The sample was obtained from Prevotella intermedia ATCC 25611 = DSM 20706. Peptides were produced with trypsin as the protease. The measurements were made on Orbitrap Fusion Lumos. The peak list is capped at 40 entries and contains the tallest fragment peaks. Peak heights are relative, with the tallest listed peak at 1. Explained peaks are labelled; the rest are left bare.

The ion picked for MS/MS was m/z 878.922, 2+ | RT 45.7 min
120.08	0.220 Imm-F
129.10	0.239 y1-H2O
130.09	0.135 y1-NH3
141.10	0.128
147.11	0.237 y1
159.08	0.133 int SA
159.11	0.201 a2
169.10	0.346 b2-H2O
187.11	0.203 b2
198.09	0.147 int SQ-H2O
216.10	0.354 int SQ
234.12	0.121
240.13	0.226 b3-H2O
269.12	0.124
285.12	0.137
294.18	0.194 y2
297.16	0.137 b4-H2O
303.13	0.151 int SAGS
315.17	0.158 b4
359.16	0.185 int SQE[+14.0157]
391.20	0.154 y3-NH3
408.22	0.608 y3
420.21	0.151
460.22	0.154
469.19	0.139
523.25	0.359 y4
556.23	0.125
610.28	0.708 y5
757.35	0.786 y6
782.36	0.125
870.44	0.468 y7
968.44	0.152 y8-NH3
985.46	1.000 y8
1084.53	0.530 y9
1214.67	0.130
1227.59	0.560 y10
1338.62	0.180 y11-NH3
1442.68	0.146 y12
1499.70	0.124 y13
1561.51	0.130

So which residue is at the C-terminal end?
K, lysine.

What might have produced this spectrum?
  VSAGSQE[+14.0157]VDIFSDNFK - 0.90

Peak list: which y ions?
y1, y2, y3, y4, y5, y6, y7, y8, y9, y10, y12 and y13.

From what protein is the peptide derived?
Cell envelope biogenesis protein OmpA (CTM58_01800, A0A2M8TSQ5), residues 703 to 718; number of other genes with the same peptide: 10.

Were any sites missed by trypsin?
None.